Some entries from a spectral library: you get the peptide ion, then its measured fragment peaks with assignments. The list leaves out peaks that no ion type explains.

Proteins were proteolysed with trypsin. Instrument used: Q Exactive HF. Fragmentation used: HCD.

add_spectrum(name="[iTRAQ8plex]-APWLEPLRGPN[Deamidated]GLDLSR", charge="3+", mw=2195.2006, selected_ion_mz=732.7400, Mz=np.array([112.086,158.091,159.090,175.117,245.122,262.148,286.138,348.249,375.231,376.242,397.220,636.338,648.347,659.368,660.360,775.382,910.980,911.481,929.458,1278.659]), rel_int=np.array([87,118,149,498,72,70,50,133,631,999,48,49,60,47,579,60,87,119,54,57]), ann=["Imm-R-17","y1-17","Imm-W","y1","y2-17","y2","internal N[Deamidated]GL","a1","y3","b1","internal PWL","internal PLRGPN[Deamidated]","y12(2+)","b3","y6","y7","y16(2+)","b14(2+)","y9","y12-17"])
P(correct): 0.99